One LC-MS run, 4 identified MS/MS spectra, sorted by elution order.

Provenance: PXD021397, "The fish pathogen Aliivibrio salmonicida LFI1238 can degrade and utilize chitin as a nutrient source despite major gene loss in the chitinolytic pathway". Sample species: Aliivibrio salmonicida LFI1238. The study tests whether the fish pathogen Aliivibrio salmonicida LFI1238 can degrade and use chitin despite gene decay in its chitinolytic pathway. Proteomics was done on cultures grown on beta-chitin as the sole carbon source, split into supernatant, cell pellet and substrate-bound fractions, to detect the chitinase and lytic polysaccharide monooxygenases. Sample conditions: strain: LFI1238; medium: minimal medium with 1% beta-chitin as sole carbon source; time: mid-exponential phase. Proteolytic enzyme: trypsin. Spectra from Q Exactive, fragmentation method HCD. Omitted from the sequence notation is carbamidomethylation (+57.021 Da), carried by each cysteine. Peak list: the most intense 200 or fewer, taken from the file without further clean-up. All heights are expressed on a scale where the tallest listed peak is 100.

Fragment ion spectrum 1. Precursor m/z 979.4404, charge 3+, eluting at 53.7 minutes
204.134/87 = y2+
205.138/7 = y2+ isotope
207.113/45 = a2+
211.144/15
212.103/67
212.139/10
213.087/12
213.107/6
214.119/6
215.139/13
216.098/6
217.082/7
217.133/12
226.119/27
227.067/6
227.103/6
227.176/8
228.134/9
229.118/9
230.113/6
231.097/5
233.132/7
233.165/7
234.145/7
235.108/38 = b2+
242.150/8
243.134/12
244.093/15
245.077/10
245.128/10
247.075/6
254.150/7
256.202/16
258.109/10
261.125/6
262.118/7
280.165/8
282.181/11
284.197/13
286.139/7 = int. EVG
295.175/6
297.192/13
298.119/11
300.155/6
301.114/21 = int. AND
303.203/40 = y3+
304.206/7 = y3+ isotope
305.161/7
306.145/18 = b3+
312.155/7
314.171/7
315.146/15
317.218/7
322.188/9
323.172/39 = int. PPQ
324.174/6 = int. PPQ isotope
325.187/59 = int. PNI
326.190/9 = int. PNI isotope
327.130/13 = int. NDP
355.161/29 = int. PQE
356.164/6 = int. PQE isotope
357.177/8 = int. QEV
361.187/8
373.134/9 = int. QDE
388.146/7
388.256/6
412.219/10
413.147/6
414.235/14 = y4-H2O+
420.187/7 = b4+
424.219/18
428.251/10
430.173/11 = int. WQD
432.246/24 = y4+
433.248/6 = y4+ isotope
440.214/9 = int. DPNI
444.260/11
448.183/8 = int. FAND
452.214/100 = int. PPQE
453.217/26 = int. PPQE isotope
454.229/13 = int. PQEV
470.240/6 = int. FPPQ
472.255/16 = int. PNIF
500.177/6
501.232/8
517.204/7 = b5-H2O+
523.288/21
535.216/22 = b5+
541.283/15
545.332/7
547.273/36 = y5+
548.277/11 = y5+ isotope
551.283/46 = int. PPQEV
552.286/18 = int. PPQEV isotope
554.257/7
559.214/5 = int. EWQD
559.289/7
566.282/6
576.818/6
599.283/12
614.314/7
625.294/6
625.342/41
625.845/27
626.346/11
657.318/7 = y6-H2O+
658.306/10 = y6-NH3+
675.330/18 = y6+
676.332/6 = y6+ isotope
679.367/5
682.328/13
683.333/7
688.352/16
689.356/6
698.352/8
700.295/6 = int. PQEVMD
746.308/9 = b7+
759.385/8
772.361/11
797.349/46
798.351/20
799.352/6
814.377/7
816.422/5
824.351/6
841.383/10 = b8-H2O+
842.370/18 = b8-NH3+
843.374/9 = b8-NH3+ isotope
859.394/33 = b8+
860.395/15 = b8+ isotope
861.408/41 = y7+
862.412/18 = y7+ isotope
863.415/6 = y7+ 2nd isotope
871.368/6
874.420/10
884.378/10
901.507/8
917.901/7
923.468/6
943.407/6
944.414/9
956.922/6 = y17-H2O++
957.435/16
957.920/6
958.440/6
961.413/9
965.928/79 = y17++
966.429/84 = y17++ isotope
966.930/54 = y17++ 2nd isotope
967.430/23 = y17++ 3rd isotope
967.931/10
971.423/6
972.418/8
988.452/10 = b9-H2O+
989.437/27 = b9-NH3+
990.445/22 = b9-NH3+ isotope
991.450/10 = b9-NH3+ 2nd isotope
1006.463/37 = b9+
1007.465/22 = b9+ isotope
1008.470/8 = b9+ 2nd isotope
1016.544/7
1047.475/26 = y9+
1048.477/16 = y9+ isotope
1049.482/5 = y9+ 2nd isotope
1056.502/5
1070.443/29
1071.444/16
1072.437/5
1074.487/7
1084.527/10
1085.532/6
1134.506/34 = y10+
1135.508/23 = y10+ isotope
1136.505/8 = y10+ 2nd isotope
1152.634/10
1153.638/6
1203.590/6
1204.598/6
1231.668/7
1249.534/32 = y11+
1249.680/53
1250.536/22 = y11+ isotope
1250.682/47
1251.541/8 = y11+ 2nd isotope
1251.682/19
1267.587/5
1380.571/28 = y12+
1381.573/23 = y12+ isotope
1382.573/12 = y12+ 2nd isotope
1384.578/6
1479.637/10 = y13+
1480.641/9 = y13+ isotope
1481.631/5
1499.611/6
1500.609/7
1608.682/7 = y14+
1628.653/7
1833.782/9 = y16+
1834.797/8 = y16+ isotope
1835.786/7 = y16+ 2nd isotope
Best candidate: SFANDPNIFPPQEVMDSGEWQDEVGK
Conf.: near certain, 99%
Elemental formula: C129H186N32O45S; Backbone bonds with an ion: 20 of 25; Precursor neutral mass: 2935.299 Da

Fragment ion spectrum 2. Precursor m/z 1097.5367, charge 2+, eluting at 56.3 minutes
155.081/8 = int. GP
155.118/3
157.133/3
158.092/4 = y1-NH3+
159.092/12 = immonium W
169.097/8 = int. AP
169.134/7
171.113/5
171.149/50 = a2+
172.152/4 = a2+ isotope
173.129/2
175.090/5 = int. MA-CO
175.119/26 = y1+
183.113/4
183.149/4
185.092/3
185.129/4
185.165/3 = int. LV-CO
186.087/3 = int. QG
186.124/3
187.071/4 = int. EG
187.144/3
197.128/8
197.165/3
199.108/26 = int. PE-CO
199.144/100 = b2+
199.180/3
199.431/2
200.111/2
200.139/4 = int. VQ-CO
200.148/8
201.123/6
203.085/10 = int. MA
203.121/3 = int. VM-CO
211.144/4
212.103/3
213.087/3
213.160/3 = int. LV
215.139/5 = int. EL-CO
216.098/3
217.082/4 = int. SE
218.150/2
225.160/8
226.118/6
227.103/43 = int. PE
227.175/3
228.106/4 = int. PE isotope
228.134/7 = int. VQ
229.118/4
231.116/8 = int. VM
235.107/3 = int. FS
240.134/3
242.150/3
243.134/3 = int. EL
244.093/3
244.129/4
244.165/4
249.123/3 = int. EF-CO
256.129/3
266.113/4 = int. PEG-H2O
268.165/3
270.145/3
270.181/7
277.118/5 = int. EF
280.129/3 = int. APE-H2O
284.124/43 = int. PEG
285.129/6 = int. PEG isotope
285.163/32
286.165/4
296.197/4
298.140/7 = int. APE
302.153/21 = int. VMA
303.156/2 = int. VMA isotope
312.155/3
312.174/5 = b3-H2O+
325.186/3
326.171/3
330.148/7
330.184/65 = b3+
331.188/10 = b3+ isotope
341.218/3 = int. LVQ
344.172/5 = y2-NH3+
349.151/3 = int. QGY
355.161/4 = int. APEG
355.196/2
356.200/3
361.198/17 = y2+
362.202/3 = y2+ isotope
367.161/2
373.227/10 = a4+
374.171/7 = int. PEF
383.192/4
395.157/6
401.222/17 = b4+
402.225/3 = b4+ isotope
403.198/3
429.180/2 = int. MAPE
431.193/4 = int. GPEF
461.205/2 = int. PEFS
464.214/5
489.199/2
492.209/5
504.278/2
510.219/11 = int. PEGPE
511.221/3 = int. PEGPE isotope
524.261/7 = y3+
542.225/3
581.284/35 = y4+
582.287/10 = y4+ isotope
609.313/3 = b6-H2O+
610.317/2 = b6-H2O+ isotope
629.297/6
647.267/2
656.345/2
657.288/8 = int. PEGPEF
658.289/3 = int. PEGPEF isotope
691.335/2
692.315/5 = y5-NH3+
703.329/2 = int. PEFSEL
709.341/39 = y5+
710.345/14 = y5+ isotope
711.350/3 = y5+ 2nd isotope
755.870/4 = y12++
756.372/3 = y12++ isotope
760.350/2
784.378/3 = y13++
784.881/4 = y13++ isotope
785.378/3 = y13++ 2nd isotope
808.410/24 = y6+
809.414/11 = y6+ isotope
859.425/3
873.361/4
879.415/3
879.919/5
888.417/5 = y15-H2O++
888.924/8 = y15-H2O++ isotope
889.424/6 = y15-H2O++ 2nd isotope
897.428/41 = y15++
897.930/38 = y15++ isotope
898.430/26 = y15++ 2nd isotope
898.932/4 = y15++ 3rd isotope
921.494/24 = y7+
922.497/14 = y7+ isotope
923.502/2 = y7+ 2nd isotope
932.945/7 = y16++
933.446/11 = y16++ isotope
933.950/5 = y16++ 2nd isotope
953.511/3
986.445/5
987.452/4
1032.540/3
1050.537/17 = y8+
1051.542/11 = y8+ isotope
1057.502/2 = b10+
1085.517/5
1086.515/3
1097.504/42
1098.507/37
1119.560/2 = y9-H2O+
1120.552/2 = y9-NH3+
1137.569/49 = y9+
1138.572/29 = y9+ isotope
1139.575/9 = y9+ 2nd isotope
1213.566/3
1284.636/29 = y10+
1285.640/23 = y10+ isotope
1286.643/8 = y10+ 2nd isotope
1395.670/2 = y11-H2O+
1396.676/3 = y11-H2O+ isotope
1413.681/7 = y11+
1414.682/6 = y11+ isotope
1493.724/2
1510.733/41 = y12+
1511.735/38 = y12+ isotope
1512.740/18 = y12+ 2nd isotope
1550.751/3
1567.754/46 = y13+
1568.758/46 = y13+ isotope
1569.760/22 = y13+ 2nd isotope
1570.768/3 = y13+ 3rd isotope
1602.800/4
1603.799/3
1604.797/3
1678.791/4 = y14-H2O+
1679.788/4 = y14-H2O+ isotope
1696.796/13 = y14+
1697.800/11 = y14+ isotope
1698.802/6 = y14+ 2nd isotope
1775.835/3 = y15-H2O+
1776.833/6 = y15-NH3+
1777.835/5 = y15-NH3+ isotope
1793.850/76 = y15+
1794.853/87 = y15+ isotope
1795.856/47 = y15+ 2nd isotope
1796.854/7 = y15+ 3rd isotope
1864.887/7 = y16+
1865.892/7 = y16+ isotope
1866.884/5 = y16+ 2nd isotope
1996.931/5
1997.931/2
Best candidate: VVMAPEGPEFSELVQGYWR
Conf.: near certain, 99%
Elemental formula: C101H148N24O29S; Backbone bonds with an ion: 17 of 18; Precursor neutral mass: 2193.059 Da

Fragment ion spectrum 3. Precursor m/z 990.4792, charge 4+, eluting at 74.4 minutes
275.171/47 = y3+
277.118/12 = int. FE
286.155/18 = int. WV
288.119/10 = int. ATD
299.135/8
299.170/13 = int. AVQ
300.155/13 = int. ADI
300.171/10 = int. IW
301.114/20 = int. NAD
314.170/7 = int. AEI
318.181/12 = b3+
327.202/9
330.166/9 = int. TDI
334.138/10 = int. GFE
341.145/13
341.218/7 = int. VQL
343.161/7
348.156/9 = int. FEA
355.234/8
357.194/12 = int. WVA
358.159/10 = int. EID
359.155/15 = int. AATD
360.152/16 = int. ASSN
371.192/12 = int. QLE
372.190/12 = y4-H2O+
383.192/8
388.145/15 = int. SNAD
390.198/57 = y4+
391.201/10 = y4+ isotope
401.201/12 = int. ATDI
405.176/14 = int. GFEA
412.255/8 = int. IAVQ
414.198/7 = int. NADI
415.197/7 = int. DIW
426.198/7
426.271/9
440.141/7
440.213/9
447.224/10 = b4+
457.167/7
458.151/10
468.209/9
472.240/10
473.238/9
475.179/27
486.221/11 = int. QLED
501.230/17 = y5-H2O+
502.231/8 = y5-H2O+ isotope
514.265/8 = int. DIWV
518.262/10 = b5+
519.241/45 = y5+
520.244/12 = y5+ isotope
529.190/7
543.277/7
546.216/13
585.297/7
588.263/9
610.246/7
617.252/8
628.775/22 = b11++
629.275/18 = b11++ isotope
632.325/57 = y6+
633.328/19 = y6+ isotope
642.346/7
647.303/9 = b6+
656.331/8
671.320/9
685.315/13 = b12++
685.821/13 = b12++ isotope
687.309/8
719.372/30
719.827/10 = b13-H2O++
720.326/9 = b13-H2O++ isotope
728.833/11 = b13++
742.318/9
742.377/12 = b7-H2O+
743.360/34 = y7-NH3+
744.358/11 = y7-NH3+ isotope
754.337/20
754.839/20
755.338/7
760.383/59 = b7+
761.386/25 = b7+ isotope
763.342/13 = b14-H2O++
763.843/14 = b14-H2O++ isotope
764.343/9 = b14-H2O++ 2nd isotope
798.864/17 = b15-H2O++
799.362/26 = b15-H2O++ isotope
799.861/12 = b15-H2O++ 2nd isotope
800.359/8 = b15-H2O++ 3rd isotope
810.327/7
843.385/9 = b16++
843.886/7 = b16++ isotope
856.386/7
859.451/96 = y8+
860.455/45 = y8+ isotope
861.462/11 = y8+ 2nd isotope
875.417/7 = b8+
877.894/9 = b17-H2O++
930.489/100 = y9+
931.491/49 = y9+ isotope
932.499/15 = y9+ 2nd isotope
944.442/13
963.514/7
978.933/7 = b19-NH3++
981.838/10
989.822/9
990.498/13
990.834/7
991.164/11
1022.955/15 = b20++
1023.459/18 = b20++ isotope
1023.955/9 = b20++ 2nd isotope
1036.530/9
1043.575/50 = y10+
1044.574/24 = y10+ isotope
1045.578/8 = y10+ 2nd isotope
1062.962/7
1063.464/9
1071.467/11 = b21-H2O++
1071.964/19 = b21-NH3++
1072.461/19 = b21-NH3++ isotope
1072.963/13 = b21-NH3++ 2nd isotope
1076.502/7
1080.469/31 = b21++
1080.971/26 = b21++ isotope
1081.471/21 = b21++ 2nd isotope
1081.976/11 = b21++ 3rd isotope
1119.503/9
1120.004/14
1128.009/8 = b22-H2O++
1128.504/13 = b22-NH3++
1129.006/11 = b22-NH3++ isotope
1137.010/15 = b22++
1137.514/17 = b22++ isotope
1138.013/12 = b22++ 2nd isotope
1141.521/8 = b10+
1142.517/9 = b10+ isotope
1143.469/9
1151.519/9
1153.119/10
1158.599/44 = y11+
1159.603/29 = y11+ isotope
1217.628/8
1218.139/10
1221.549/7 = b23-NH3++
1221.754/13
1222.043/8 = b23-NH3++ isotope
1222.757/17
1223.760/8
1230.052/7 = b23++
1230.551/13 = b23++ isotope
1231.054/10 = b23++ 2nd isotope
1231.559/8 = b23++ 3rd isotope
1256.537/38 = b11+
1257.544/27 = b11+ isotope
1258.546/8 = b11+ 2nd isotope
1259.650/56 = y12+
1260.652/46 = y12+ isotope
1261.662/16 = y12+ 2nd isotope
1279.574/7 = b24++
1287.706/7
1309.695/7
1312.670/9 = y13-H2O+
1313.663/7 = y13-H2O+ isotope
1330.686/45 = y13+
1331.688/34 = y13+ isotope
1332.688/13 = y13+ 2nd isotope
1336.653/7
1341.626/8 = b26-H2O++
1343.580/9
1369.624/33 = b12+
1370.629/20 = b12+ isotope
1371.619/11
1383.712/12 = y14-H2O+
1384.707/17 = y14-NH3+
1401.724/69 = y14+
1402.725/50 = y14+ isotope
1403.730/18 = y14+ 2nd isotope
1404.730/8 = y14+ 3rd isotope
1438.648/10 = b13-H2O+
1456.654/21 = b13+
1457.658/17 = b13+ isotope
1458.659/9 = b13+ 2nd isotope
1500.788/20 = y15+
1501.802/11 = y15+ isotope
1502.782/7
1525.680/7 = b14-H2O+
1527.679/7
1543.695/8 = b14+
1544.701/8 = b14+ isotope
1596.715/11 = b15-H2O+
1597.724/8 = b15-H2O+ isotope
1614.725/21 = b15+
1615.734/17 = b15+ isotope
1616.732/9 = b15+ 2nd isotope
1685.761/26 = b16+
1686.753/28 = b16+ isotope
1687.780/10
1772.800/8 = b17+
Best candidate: IGFEAEIDHEDLSSAASSNADIWVAATDIAVQLEDAGK
Conf.: near certain, 99%
Elemental formula: C171H264N44O64; Backbone bonds with an ion: 29 of 37; Precursor neutral mass: 3957.888 Da

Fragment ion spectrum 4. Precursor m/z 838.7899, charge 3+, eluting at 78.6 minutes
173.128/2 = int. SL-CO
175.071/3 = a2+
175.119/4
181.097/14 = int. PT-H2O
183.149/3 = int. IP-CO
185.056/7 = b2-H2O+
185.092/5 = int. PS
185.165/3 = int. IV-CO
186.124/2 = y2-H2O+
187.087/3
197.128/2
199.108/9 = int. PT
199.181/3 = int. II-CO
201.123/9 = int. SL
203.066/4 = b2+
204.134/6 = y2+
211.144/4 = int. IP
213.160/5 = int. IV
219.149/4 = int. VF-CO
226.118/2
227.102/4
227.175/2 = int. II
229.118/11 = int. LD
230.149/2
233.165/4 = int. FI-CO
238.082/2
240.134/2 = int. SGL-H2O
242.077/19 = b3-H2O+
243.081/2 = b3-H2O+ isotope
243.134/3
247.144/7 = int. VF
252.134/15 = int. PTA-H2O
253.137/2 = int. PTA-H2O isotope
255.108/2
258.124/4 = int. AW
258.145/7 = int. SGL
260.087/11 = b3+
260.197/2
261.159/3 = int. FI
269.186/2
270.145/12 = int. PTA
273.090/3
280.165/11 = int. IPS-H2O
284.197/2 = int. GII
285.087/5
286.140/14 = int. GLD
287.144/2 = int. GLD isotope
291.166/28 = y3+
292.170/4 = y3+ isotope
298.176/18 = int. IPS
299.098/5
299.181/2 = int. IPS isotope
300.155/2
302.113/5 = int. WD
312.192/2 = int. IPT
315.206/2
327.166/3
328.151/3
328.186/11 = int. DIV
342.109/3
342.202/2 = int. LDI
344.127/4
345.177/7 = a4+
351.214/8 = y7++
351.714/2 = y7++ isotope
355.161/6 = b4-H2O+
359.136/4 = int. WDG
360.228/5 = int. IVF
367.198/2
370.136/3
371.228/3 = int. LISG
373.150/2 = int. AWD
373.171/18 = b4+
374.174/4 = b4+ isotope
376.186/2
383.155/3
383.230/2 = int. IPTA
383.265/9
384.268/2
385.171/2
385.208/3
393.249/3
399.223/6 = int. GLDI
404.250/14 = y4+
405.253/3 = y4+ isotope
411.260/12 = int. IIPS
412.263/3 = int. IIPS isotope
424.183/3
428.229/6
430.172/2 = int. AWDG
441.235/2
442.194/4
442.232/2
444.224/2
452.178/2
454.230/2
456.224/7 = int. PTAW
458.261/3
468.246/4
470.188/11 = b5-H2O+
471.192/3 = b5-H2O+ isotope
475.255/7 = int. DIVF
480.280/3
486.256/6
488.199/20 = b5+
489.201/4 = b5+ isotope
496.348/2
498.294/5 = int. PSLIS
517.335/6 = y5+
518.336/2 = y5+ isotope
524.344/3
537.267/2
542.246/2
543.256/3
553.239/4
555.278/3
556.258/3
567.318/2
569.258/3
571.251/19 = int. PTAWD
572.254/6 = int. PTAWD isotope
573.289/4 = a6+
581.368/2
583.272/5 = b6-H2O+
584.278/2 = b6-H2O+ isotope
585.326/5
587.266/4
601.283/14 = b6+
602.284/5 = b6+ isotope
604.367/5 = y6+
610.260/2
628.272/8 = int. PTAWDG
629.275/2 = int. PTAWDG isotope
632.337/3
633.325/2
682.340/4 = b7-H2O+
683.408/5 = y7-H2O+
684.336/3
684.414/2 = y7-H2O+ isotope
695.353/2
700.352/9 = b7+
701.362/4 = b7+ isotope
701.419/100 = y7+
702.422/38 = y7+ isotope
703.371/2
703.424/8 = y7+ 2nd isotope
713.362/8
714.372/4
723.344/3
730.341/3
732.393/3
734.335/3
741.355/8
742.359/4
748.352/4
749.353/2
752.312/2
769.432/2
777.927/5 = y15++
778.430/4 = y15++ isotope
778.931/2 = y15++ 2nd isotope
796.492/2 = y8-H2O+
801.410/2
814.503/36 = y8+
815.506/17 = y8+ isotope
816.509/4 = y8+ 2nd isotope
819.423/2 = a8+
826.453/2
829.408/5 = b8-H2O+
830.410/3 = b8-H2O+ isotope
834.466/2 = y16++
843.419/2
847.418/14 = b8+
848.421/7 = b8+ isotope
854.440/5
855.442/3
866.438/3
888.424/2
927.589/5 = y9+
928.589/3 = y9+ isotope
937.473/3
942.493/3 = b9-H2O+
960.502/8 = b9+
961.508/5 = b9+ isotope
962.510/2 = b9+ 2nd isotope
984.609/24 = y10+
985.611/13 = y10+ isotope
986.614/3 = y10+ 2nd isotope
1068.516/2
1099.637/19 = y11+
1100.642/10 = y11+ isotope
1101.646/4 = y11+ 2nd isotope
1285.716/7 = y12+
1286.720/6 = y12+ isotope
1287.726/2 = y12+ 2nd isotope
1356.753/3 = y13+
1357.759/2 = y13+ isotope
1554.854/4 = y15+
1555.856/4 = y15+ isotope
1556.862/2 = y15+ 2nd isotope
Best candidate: DSGLDIVFIPTAWDGIIPSLISGK
Conf.: near certain, 99%
Elemental formula: C117H184N26O35; Backbone bonds with an ion: 20 of 23; Precursor neutral mass: 2513.348 Da